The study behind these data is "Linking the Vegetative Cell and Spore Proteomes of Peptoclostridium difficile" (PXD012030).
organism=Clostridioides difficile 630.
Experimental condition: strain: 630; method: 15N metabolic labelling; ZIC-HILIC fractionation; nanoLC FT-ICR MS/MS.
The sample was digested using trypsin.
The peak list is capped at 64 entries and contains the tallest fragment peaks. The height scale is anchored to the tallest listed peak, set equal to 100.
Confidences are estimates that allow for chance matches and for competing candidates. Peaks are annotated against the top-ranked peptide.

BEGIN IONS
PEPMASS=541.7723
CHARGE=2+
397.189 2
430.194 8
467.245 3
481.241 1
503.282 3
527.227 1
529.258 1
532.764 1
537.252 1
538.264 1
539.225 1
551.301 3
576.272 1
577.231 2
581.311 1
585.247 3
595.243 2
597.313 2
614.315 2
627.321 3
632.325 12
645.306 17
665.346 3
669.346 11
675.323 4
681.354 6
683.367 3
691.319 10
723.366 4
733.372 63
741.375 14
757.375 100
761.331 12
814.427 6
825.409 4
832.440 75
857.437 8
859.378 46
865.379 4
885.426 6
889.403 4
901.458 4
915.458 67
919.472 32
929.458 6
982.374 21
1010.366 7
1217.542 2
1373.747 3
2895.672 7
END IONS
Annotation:
- y4, 503.282
- parent-H2O 2+, 532.764
- y5-H2O, 614.315
- y5, 632.325
- y6, 733.372
- y7-H2O, 814.427
- y7, 832.440
- y8-H2O, 901.458
- y8, 919.472
Peptide: YSVTEENLK
Estimated confidence: 0.99
Molecular formula: C47H75N11O18
Calculated monoisotopic mass: 1081.5292 Da
Error: +0.8 ppm
Explained intensity: 33%
Bonds covered: 5 of 8
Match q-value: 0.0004
From protein: Oxidative stress glutamate synthase (CD630_08280, Q18A21)